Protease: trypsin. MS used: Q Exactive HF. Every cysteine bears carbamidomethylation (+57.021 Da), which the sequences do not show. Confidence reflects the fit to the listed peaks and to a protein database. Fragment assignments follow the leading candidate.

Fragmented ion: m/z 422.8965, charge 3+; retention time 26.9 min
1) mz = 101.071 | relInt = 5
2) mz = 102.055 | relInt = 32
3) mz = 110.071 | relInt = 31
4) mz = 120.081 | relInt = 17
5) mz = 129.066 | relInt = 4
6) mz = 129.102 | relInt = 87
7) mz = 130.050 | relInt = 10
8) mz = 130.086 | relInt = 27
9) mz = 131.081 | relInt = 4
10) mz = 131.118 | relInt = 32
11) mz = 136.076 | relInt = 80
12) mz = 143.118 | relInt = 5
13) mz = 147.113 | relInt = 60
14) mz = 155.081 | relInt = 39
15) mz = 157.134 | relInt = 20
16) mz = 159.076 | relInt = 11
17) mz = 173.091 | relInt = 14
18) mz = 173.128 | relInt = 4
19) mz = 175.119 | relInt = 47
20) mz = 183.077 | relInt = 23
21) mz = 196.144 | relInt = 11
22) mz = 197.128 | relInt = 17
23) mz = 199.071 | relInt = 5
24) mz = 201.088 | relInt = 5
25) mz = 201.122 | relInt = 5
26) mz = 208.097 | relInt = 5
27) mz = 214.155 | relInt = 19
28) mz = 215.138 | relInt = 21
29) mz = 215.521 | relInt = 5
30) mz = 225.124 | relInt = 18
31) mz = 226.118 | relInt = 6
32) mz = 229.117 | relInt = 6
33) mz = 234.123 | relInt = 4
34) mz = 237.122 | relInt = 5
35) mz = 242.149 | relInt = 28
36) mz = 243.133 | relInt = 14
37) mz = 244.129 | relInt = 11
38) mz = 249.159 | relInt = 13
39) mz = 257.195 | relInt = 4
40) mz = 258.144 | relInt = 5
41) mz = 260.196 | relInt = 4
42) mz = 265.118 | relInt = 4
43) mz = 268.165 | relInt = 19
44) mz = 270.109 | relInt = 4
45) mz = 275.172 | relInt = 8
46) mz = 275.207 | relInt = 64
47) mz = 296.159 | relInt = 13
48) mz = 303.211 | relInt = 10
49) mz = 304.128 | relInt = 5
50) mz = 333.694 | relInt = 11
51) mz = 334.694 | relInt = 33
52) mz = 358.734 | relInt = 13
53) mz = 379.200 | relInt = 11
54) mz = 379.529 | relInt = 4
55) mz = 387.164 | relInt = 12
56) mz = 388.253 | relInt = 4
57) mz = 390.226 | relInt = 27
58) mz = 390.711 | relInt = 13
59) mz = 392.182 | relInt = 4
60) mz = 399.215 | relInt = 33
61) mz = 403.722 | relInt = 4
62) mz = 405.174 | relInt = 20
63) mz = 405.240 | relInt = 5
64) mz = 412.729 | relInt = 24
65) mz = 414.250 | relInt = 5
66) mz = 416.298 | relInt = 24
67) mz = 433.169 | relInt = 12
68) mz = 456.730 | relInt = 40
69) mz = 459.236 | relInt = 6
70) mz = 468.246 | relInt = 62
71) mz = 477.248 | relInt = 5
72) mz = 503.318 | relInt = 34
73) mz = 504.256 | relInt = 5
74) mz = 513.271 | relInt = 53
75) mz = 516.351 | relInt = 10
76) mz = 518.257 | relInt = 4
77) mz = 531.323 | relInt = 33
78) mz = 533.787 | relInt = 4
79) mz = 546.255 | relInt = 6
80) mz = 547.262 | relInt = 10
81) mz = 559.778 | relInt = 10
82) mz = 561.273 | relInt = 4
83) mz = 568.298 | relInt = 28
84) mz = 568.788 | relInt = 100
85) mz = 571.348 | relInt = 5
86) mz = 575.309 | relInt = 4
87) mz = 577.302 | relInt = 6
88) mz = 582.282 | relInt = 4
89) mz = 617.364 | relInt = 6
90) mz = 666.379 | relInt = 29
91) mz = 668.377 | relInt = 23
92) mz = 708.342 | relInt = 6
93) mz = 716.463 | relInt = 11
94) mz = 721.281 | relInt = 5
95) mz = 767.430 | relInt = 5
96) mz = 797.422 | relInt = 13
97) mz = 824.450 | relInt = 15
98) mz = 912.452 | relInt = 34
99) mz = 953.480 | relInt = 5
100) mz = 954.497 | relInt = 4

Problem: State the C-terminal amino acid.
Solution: Arginine, symbol R.

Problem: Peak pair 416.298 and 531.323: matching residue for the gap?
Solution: The gap comes to 115.025. The residue that fits is aspartate (D), residue mass 115.027.

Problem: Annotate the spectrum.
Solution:
  175.119 y1+ +R
  303.211 y2+ +K
  416.298 y3+ +L
  531.323 y4+ +D
  668.377 y5+ +H
  334.694 y5++
  797.422 y6+ +E
  399.215 y6++
  912.452 y7+ +D
  456.730 y7++
  513.271 y8++ +I
  577.302 y9++ +Q
  242.149 b2+ +IQ
  568.298 y9-H2O++
  568.788 y9-NH3++
  225.124 b2-NH3+
  582.282 b5-NH3+
  214.155 a2+
  101.071 imm Q
  102.055 imm E
  110.071 imm H

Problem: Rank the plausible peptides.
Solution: IQIDEHDLKR [99%]
Another precursor seems to contribute: EAIEGTYIDKK (3+), giving y1+ 147.113, b2+ 201.088, y2+ 275.207, y4+ 503.318, y5+ 666.379, y6+ 767.430, y7+ 824.450